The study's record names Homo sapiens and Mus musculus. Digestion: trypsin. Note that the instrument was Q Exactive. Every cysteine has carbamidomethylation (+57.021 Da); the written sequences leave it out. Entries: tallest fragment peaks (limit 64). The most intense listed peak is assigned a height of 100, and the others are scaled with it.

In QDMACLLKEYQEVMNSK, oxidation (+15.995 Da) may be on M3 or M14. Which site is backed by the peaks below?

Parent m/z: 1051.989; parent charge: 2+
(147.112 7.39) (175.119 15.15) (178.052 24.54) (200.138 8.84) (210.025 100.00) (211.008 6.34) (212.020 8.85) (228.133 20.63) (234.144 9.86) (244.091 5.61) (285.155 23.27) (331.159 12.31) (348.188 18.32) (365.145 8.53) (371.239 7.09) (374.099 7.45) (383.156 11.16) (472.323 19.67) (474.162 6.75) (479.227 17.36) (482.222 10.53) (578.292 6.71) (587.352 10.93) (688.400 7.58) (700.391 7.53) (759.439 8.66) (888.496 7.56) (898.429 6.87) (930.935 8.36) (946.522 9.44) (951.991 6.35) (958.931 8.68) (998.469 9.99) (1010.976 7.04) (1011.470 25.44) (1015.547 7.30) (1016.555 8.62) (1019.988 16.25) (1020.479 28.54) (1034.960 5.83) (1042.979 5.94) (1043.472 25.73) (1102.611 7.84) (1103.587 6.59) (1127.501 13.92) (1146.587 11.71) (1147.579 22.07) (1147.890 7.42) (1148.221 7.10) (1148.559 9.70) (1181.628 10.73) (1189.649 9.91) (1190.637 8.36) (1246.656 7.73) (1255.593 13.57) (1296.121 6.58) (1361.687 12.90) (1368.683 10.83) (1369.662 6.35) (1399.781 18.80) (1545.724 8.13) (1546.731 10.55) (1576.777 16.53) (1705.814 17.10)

The location is M3: QDM(+15.99)ACLLKEYQEVMNSK. ion(s): y4 at 479.227, y9 at 1127.501 and y10 at 1255.593 | fits: M3 | does not fit: M14.

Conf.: 0.90
Fragment assignments: 147.112 is y1, 234.144 is y2, 348.188 is y3, 479.227 is y4, 578.292 is y5, 998.469 is y8, 1127.501 is y9, 1255.593 is y10, 1368.683 is y11, 244.091 is b2, 331.159 is y3-NH3, 374.099 is b3-NH3, 1042.979 is precursor-H2O^2+, 1043.472 is precursor-NH3^2+